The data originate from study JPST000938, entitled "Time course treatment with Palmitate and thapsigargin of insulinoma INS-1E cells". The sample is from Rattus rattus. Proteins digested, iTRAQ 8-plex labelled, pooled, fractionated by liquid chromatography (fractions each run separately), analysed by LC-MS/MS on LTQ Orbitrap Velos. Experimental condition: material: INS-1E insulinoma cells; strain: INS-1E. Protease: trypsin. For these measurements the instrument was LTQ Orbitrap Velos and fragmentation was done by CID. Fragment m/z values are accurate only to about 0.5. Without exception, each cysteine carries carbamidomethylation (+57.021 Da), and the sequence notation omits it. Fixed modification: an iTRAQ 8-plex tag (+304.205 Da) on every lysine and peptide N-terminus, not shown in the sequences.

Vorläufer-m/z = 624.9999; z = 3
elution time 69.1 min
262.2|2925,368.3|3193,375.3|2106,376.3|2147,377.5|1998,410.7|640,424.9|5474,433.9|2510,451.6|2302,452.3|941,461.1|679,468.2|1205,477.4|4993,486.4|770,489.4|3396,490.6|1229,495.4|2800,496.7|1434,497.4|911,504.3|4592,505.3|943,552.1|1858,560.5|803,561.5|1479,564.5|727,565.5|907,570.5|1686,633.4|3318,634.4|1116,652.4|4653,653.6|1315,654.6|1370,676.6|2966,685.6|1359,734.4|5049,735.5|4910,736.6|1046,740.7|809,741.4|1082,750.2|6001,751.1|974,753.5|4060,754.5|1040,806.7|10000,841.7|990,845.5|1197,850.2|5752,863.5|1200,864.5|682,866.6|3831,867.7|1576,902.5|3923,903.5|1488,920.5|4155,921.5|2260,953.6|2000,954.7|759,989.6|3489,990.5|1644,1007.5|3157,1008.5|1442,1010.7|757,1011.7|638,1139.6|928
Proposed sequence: ALYTLSGETEELSR (high)
PTMs: only the fixed ones
Matched intensity: 63%
Measured neutral mass: 1871.978 Da
Order not fixed by the main ion series: none
Ion assignments:
m/z 262.2: y2
m/z 375.3: y3
m/z 504.3: y4
m/z 633.4: y5
m/z 734.4: y6
m/z 863.5: y7
m/z 920.5: y8
m/z 461.1: y8++
m/z 1007.5: y9
m/z 376.3: b1
m/z 489.4: b2
m/z 652.4: b3
m/z 753.5: b4
m/z 866.6: b5
m/z 953.6: b6
m/z 1010.7: b7
m/z 1139.6: b8
m/z 570.5: b8++
m/z 685.6: b10++
m/z 750.2: b11++
m/z 806.7: b12++
m/z 850.2: b13++
m/z 486.4: y4-H2O
m/z 845.5: y7-H2O
m/z 495.4: y9-H2O++
m/z 676.6: b10-H2O++
m/z 490.6: b2 isotope
m/z 505.3: y4 isotope
m/z 653.6: b3 isotope
m/z 754.5: b4 isotope
m/z 864.5: y7 isotope
m/z 867.7: b5 isotope
m/z 921.5: y8 isotope
m/z 954.7: b6 isotope
m/z 1008.5: y9 isotope